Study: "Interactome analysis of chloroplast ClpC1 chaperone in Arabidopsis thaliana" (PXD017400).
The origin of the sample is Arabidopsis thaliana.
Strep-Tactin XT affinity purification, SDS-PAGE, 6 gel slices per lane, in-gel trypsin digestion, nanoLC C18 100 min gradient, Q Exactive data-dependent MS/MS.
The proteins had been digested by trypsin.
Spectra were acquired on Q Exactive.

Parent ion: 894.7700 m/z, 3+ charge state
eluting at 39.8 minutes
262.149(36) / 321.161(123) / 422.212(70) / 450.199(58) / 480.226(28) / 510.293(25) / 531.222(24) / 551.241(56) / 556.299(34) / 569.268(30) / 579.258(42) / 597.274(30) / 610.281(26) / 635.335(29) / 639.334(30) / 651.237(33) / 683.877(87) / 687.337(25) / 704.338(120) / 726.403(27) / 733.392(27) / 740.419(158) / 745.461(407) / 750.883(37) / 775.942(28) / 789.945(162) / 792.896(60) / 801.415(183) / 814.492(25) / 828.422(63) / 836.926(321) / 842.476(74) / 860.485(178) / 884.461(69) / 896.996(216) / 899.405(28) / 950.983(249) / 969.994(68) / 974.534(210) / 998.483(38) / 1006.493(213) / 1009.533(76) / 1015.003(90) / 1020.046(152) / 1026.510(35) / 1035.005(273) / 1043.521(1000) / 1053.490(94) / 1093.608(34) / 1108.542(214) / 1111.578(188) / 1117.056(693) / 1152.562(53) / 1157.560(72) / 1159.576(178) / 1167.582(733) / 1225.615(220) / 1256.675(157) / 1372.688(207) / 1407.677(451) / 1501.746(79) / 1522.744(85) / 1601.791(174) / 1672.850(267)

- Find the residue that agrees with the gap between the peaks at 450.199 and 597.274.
  The step is 147.075; phenylalanine (F) has residue mass 147.068 and matches it.

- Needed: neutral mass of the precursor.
  By the relation M = (m/z − 1.00728) × 3, M is 2681.288 Da.

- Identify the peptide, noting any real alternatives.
  GAGYTFGQDIATQFNHNN[+0.9840]GLSLISR
P(correct): 0.99

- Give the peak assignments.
  * 262.149 = y2
* 745.461 = y7
* 860.485 = y8
* 974.534 = y9
* 1111.578 = y10
* 556.299 = y10^2
* 1225.615 = y11
* 1372.688 = y12
* 750.883 = y13^2
* 1601.791 = y14
* 801.415 = y14^2
* 1672.850 = y15
* 836.926 = y15^2
* 950.983 = y17^2
* 1015.003 = y18^2
* 1043.521 = y19^2
* 1117.056 = y20^2
* 1167.582 = y21^2
* 450.199 = b5
* 597.274 = b6
* 842.476 = y8-H2O
* 792.896 = y14-NH3^2
* 828.422 = y15-NH3^2
* 884.461 = y16-H2O^2
* 1006.493 = y18-NH3^2
* 1035.005 = y19-NH3^2
* 1108.542 = y20-NH3^2
* 579.258 = b6-H2O

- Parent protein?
  Serine/threonine-protein phosphatase PP2A-1 catalytic subunit (PP2A1, Q07099), residues 212 to 236 (not unique: other genes encoding it, 2).